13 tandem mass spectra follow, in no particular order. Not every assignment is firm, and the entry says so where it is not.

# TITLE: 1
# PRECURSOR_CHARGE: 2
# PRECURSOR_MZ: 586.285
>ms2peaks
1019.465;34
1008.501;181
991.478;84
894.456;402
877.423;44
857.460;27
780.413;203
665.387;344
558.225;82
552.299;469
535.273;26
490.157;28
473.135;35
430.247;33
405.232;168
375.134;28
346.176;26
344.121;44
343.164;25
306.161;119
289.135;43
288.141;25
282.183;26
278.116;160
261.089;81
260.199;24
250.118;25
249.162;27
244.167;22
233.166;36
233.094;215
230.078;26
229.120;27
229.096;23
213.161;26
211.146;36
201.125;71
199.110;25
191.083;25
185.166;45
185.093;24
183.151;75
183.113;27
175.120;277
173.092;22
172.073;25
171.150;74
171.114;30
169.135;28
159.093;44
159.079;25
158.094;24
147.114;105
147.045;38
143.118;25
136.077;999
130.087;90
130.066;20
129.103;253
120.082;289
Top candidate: YNNDIFVMR, probability 0.99
Fragment assignments: 136.077 (imm Y); 552.299 (y4); 894.456 (y7); 665.387 (y5); 120.082 (imm F); 175.120 (y1); 780.413 (y6); 1008.501 (y8); 405.232 (y3); 278.116 (b2); 306.161 (y2); 991.478 (y8-NH3); 261.089 (b2-NH3); 201.125 (int. DI-CO); 344.121 (int. NND); 877.423 (y7-NH3); 289.135 (y2-NH3); 375.134 (b3-NH3); 490.157 (b4-NH3); 229.120 (int. DI); 230.078 (int. ND); 535.273 (y4-NH3); 343.164 (int. NDI); 250.118 (a2); 158.094 (y1-NH3); 229.096 (int. NN)

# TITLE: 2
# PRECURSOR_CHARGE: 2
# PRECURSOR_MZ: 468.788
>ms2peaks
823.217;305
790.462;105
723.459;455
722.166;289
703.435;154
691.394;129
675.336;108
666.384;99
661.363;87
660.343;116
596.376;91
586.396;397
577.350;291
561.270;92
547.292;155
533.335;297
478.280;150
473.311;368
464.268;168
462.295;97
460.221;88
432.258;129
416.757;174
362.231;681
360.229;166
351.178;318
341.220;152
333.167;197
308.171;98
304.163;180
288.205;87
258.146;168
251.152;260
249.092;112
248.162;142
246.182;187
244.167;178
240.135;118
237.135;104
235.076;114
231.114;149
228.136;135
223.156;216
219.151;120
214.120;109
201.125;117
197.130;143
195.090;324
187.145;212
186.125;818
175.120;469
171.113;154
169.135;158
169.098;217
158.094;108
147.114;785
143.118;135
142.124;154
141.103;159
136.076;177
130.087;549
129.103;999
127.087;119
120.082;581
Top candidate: NVHILNVK, probability 0.99
Fragment assignments: 129.103 (y1-H2O); 186.125 (a2); 147.114 (y1); 362.231 (y6(2+)); 130.087 (y1-NH3); 723.459 (y6); 586.396 (y5); 473.311 (y4); 351.178 (b3); 577.350 (b5); 333.167 (b3-H2O); 246.182 (y2); 464.268 (b4); 360.229 (y3); 341.220 (int. ILN); 478.280 (int. HILN); 691.394 (b6); 214.120 (b2); 790.462 (b7)

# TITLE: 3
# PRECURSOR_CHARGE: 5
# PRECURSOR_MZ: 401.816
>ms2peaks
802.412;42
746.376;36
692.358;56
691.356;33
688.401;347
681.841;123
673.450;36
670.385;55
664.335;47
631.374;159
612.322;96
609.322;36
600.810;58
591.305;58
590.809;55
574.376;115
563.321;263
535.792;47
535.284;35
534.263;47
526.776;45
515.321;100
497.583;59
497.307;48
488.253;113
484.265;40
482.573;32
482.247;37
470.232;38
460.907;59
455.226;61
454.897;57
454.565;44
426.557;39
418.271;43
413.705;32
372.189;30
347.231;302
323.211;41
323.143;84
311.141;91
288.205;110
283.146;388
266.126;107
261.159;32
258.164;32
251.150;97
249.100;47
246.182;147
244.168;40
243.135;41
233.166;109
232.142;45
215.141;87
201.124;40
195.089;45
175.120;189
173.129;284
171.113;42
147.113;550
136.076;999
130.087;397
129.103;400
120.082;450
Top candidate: YFLHQHTIQHGQPATVK, probability 0.99
Fragment assignments: 136.076 (imm Y); 147.113 (y1); 120.082 (imm F); 129.103 (y1-H2O); 130.087 (y1-NH3); 283.146 (a2); 347.231 (y3); 246.182 (y2); 681.841 (b11(2+)); 233.166 (int. FL-CO); 266.126 (int. HQ); 515.321 (y5); 251.150 (int. LH); 311.141 (b2); 215.141 (int. TI); 455.226 (b7-H2O(2+)); 497.583 (b12(3+)); 454.897 (b11(3+)); 497.307 (y5-H2O); 195.089 (int. HG); 418.271 (y4); 201.124 (y4-NH3(2+)); 413.705 (b6(2+)); 261.159 (int. FL); 258.164 (y5(2+))

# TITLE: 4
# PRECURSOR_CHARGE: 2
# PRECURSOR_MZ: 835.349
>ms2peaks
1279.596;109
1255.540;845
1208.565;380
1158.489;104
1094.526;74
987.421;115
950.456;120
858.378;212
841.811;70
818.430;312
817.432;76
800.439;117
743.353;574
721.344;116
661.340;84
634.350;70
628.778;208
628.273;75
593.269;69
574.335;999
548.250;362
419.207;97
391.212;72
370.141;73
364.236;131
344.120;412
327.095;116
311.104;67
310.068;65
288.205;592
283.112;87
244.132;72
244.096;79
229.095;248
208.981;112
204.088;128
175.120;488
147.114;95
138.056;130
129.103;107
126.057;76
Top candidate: no confident match

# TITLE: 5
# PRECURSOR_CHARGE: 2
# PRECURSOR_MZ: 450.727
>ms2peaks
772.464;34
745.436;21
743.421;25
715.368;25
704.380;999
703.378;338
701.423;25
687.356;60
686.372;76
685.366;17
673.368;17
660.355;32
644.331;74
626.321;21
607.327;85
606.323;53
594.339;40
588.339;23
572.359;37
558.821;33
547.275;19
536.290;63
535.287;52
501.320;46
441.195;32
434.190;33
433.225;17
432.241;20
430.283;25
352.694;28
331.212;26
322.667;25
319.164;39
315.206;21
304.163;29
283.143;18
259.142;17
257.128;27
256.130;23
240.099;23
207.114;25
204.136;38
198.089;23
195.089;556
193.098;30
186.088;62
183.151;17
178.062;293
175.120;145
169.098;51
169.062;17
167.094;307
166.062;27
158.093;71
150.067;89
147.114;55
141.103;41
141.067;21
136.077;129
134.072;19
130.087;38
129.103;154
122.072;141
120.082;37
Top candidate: none found

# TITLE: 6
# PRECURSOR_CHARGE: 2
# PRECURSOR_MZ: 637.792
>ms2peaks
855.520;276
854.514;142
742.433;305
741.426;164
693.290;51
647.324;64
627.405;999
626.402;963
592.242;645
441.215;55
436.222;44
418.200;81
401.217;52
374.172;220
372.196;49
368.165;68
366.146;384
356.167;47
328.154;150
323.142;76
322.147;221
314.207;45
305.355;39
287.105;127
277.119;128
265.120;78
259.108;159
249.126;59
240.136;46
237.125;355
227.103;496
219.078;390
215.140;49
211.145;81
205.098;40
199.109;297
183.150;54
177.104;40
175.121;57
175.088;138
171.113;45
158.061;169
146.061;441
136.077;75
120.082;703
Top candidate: unknown

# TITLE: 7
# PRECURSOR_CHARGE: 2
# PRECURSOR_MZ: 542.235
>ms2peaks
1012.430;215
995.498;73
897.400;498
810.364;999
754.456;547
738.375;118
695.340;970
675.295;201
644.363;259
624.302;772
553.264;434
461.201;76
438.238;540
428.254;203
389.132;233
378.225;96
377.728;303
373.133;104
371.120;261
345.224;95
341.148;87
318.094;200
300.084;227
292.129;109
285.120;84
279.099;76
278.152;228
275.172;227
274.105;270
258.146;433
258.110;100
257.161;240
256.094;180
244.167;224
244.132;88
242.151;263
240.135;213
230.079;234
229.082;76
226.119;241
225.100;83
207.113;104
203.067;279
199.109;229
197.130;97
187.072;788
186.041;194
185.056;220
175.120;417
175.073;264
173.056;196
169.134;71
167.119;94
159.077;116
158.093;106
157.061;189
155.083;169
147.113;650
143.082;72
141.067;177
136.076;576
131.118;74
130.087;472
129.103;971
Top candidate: EGSSC[Carbamidomethyl]REMK, probability 0.45; other, probability 0.55
Fragment assignments: 810.364 (y6); 129.103 (y1-H2O); 187.072 (b2); 147.113 (y1); 897.400 (y7); 130.087 (y1-NH3); 274.105 (b3); 278.152 (y2); 256.094 (b3-H2O); 159.077 (a2)

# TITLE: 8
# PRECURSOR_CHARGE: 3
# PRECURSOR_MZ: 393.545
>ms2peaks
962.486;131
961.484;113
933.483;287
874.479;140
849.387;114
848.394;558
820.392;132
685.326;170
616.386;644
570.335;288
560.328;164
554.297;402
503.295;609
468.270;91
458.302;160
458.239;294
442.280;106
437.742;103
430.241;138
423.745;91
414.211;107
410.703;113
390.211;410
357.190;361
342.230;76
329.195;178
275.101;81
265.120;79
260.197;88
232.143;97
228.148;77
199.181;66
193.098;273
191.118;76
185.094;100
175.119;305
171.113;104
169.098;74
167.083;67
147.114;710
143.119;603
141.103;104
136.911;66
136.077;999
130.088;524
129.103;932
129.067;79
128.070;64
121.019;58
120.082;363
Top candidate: not identified

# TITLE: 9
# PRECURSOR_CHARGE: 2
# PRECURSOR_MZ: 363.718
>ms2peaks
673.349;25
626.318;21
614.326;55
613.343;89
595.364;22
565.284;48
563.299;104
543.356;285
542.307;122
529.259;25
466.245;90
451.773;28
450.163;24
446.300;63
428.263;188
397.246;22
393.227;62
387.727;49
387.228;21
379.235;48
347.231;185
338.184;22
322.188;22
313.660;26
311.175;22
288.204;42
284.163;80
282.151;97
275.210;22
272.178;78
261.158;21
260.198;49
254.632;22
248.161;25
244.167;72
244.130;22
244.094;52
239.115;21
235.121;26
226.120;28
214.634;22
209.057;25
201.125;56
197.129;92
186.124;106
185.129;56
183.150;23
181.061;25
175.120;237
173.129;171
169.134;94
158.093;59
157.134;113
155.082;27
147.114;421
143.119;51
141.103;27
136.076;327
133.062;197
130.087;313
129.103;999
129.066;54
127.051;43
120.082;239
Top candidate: LANPGVR, probability 0.65; other, probability 0.35
Fragment assignments: 175.120 (y1); 428.263 (y4); 542.307 (y5); 157.134 (a2); 613.343 (y6); 158.093 (y1-NH3); 185.129 (b2); 214.634 (y4(2+))

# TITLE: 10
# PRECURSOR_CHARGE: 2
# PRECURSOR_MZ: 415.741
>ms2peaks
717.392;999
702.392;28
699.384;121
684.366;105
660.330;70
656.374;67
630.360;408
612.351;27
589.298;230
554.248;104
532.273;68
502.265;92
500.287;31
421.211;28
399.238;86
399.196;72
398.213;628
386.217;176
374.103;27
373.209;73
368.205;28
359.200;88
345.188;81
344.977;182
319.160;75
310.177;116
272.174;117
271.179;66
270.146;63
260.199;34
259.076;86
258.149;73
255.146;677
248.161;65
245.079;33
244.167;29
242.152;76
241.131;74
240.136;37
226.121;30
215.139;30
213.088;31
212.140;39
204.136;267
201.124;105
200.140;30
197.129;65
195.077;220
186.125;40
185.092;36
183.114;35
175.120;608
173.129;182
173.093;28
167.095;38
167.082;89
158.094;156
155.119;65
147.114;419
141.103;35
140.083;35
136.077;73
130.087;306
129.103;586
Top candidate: LSTRPEK, probability 0.55; other, probability 0.45
Fragment assignments: 717.392 (y6); 129.103 (y1-H2O); 147.114 (y1); 630.360 (y5); 130.087 (y1-NH3); 173.129 (a2); 699.384 (y6-H2O); 201.124 (b2); 684.366 (b6); 359.200 (y6(2+)); 345.188 (int. STR); 373.209 (y3); 258.149 (y2-H2O); 656.374 (a6); 183.114 (b2-H2O); 612.351 (y5-H2O)

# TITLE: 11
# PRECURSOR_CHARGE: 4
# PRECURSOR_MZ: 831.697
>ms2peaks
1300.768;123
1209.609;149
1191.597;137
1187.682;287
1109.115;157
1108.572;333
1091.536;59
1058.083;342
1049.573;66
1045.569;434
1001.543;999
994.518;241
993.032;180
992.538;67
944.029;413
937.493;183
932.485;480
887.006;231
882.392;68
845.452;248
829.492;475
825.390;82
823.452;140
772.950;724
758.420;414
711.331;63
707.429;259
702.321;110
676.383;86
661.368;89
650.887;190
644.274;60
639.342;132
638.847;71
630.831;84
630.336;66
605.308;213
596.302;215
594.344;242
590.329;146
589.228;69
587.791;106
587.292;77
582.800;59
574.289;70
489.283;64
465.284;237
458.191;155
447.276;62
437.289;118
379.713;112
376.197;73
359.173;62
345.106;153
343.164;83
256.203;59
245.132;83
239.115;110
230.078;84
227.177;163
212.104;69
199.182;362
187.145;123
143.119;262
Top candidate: not identified

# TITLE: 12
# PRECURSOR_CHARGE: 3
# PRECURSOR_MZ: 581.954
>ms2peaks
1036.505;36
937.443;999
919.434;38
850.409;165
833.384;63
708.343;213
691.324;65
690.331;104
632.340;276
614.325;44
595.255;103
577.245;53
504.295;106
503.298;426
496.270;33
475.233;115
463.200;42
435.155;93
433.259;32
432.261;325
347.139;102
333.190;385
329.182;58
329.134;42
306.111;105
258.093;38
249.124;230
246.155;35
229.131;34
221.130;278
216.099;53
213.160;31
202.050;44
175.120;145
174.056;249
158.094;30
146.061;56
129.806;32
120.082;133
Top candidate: no reliable match

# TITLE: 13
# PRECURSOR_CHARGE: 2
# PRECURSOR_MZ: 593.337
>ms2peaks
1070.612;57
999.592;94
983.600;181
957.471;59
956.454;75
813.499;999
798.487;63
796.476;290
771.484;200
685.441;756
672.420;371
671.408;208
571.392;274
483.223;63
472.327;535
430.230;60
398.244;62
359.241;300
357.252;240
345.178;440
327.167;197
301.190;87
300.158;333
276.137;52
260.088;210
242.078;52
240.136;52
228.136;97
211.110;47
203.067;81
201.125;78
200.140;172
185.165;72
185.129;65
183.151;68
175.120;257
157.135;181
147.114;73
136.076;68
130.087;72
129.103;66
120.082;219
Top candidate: no peptide assigned

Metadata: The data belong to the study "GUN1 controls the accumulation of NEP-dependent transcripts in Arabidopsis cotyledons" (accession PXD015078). Sample species: Arabidopsis thaliana. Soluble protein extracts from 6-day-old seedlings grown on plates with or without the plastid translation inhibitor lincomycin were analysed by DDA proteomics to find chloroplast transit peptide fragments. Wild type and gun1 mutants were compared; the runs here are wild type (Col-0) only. Proteins were proteolysed with trypsin. The mass spectrometer used for acquisition was Q Exactive.